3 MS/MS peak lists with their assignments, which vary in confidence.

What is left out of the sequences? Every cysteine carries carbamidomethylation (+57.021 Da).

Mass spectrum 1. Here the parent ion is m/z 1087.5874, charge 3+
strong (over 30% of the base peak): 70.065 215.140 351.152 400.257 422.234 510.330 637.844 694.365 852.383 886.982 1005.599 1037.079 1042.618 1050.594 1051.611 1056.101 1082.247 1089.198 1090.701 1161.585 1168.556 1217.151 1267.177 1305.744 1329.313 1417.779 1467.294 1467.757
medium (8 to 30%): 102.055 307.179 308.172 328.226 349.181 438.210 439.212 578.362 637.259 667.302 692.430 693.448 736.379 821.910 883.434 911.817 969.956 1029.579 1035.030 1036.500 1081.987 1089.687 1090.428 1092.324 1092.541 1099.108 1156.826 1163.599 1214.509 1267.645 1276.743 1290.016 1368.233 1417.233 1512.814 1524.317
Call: TLLTVSLTLHLLQADEHTLPIAADLMTSSR
How sure: high, 90%
PTMs: none
Backbone bonds with an ion: 10 of 29
Order not fixed by the main ion series: T1-L2, T4-L7, T8-L11, L12-E16, H17-T18, I21-D24, L25-T27, S28-R30
What each peak is: 70.065 (immonium P) | 102.055 (immonium E) | 215.140 (b2) | 328.226 (b3) | 349.181 (y3) | 510.330 (b5-H2O) | 637.844 (y12++) | 694.365 (y6) | 969.956 (y18-NH3++) | 1035.030 (y19++) | 1050.594 (b19++) | 1099.108 (b20++) | 1161.585 (y11) | 1267.177 (y23++) | 1467.294 (y27++) | 1512.814 (y14)

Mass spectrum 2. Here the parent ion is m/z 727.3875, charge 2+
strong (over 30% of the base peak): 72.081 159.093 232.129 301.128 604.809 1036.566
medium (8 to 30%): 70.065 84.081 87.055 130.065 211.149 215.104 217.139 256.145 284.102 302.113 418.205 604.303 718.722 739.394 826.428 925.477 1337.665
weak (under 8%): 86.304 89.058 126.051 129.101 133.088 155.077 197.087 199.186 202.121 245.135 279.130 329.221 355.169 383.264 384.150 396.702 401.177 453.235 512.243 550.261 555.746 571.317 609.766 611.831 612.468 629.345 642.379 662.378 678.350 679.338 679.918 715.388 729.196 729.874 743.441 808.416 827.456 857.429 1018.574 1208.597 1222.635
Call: IPASELQSPIWNV
How sure: moderate, 65%
What each peak is: 70.065 (immonium P) | 72.081 (immonium V) | 87.055 (immonium N) | 159.093 (immonium W) | 215.104 (y2-NH3) | 232.129 (y2) | 301.128 (int(WN)) | 401.177 (y3-NH3) | 418.205 (y3) | 715.388 (y6) | 739.394 (b7) | 808.416 (b8-H2O) | 826.428 (b8) | 1018.574 (b10-H2O) | 1036.566 (b10) | 1222.635 (b11)

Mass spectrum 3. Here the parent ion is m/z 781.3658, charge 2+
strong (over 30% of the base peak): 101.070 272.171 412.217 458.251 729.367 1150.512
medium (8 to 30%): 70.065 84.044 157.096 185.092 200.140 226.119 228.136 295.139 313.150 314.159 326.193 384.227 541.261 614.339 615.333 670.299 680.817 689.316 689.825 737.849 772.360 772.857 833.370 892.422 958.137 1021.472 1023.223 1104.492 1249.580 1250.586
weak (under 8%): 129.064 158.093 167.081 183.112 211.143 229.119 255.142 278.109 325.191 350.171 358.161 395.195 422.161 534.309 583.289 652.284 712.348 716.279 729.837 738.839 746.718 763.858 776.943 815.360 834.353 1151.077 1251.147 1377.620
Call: SPQVEEYN[Deamidated]GVWPR
How sure: very high, 98%
PTMs: deamidation on N8
Backbone bonds with an ion: 10 of 12
Order not fixed by the main ion series: G9-V10, P12-R13
What each peak is: 70.065 (immonium P) | 84.044 (immonium E-H2O) | 101.070 (immonium Q) | 157.096 (a2) | 158.093 (y1-NH3) | 167.081 (b2-H2O) | 185.092 (b2) | 200.140 (int(QV-CO)) | 226.119 (int(PQ)) | 228.136 (int(QV)) | 229.119 (int(VE)) | 255.142 (y2-NH3) | 272.171 (y2) | 295.139 (b3-H2O) | 313.150 (b3) | 358.161 (int(VEE)) | 395.195 (b4-NH3) | 412.217 (b4) | 458.251 (y3) | 541.261 (b5) | 614.339 (y5) | 652.284 (b6-H2O) | 670.299 (b6) | 680.817 (y11-NH3++) | 689.316 (y11++) | 712.348 (y6-NH3) | 729.367 (y6) | 737.849 (y12++) | 772.360 (prec-H2O++) | 772.857 (prec-NH3++) | 815.360 (b7-H2O) | 833.370 (b7) | 892.422 (y7) | 1021.472 (y8) | 1104.492 (b10) | 1150.512 (y9) | 1249.580 (y10) | 1250.586 (y10 isotope)

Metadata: enzyme=trypsin. For these spectra the fragmentation method was CID.